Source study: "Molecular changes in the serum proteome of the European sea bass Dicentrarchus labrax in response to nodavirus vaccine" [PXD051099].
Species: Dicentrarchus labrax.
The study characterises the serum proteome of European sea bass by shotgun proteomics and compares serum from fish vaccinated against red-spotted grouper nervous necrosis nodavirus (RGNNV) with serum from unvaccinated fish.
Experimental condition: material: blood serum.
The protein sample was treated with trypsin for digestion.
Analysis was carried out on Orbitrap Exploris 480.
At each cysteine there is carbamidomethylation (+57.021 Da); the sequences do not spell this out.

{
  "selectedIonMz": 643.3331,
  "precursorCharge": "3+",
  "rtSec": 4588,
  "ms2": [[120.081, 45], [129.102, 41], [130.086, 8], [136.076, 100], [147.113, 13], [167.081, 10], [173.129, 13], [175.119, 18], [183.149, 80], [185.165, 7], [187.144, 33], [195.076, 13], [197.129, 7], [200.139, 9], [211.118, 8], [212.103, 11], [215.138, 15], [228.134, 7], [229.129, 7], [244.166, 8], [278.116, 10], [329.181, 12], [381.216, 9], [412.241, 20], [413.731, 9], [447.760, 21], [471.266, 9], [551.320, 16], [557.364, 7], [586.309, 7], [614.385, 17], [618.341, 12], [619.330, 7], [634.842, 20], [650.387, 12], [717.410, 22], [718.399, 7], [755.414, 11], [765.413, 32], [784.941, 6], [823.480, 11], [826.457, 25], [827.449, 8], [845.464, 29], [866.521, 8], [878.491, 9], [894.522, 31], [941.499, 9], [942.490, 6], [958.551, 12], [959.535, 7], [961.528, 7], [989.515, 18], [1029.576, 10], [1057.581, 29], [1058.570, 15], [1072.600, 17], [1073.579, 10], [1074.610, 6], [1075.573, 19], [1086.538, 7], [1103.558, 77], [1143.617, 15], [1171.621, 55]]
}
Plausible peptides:
1. QMLKEMTSTIDVGLSFK, probability 0.90
Formula: C84H142N20O27S2
Backbone bonds with an ion: 6 of 16
Protein: Complement component C9 (A0A8C4F532)
Organism: Dicentrarchus labrax
Fragment ions:
* 120.08 = F immonium
* 129.10 = y1-H2O
* 130.09 = y1-NH3
* 147.11 = y1
* 381.22 = y3
* 551.32 = y5
* 650.39 = y6
* 765.41 = y7
* 878.49 = y8
* 961.53 = y9-H2O
Probably co-isolated: TLNLQVCALVR (2+, m/z 643.87): y1 175.12, b2 215.14, b3 329.18, y5 618.34, y6 717.41, y7 845.46, y8 958.55, y9 1072.60